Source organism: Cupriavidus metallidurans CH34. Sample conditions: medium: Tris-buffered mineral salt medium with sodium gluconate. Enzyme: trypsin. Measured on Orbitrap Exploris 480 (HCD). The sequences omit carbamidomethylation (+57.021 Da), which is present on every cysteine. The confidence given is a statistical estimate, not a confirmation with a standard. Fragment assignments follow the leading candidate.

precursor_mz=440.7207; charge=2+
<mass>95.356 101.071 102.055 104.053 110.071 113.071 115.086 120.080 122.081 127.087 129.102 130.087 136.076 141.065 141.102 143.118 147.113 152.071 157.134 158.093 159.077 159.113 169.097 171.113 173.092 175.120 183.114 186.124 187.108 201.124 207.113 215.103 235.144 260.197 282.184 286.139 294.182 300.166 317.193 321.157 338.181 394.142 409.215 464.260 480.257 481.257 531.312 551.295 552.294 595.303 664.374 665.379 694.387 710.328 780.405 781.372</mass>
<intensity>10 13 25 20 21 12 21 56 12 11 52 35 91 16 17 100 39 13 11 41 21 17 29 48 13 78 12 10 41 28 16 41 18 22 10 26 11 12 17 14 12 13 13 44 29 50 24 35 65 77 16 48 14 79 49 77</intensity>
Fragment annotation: 175.120 (y1+) | 317.193 (y3+) | 464.260 (y4+) | 595.303 (y5+) | 710.328 (y6+) | 781.372 (y7+) | 171.113 (b2+) | 286.139 (b3+) | 158.093 (y1-NH3+) | 300.166 (y3-NH3+) | 143.118 (a2+) | 394.142 (int(DMF)) | 104.053 (immonium M) | 120.080 (immonium F)
What it could be:
1. VADMFAAR [confident]
Formula: C38H61N11O11S | Precursor neutral mass: 879.427 Da | Order not shown by the fragments: none